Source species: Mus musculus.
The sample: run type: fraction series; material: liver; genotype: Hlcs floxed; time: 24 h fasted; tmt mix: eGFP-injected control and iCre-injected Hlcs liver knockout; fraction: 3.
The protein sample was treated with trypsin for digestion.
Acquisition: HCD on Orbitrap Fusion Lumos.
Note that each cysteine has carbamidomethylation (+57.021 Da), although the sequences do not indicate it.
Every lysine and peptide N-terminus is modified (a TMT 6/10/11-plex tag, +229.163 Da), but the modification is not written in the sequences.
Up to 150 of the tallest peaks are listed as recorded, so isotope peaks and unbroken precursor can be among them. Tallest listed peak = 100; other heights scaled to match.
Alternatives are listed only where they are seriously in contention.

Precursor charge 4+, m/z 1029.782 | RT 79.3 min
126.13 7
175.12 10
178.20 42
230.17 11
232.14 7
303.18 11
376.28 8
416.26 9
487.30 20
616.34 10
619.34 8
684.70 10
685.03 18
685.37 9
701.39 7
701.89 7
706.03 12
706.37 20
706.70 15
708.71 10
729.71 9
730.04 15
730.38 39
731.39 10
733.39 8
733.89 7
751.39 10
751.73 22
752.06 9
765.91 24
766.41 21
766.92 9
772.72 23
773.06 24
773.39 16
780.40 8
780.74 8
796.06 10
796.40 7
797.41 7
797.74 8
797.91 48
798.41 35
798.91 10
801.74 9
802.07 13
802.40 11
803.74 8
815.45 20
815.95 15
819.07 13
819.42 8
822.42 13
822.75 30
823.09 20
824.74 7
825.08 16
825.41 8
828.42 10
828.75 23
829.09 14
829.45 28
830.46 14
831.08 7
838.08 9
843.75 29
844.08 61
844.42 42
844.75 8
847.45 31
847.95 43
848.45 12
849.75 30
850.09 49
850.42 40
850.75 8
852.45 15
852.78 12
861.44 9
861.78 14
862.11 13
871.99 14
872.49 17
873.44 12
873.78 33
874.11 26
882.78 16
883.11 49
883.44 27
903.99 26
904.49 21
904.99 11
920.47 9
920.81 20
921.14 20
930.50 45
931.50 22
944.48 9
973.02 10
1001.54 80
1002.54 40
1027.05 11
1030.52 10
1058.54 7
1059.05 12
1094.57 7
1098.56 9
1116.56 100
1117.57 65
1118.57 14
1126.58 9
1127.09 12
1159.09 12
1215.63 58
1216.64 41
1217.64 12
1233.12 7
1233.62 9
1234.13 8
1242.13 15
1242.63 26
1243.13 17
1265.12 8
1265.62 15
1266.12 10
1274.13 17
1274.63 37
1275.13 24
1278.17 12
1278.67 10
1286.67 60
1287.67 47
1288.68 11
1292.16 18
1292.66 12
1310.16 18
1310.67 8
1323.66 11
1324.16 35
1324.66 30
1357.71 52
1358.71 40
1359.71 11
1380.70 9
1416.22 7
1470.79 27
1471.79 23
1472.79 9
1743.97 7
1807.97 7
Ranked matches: {"M[Oxidation]KPEFESAAEVLHGDAESSGVLAAVDATVNEALAGR": 0.99}
Mods: oxidation on M1 | Molecular formula: C171[13C]8H289N45[15N]2O61S | Theoretical neutral mass: 4115.0887 Da | Backbone bonds with an ion: 24 of 35 | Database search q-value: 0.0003 | Protein's organism: Mus musculus | Neutral mass: 4115.099 Da
Fragment ions: 1116.56 -> y11; 1001.54 -> y10; 1117.57 -> y11 isotope; 1286.67 -> y13; 1215.63 -> y12; 1357.71 -> y14; 850.09 -> b20+++ isotope; 883.11 -> b21+++ isotope; 797.91 -> b10++; 1287.67 -> y13 isotope; 930.50 -> y9; 847.95 -> b11++ isotope; 1216.64 -> y12 isotope; 850.42 -> b20+++ 2nd isotope; 1358.71 -> y14 isotope; 1002.54 -> y10 isotope; 730.38 -> y7; 1274.63 -> b20++ isotope; 1324.16 -> b21++ isotope; 798.41 -> b10++ isotope; 847.45 -> b11++; 1324.66 -> b21++ 2nd isotope; 849.75 -> b20+++; 829.45 -> y8; 883.44 -> b21+++ 2nd isotope; 1470.79 -> y15; 903.99 -> b12++; 1275.13 -> b20++ 2nd isotope; 773.06 -> b17+++ isotope; 1471.79 -> y15 isotope; 772.72 -> b17+++; 931.50 -> y9 isotope; 904.49 -> b12++ isotope; 487.30 -> y5; 920.81 -> b22+++ isotope; 706.37 -> b15+++ isotope; 921.14 -> b22+++ 2nd isotope; 1274.13 -> b20++; 773.39 -> b17+++ 2nd isotope; 882.78 -> b21+++; 1265.62 -> b20-H2O++ isotope; 730.04 -> b16+++ isotope; 706.70 -> b15+++ 2nd isotope; 1118.57 -> y11 2nd isotope; 830.46 -> y8 isotope; 802.07 -> b18+++ isotope; 706.03 -> b15+++; 1059.05 -> b15++ isotope; 848.45 -> b11++ 2nd isotope; 1217.64 -> y12 2nd isotope; 1323.66 -> b21++; 230.17 -> whole tag; 1288.68 -> y13 2nd isotope; 904.99 -> b12++ 2nd isotope; 802.40 -> b18+++ 2nd isotope; 303.18 -> y3; 1359.71 -> y14 2nd isotope; 798.91 -> b10++ 2nd isotope; 1266.12 -> b20-H2O++ 2nd isotope; 616.34 -> y6; 175.12 -> y1; 731.39 -> y7 isotope; 729.71 -> b16+++; 801.74 -> b18+++; 1098.56 -> y11-H2O; 416.26 -> y4; 920.47 -> b22+++; 1472.79 -> y15 2nd isotope; 1265.12 -> b20-H2O++; 733.39 -> b9++; 850.75 -> b20+++ 3rd isotope; 232.14 -> y2; 1058.54 -> b15++; 126.13 -> tag reporter; 733.89 -> b9++ isotope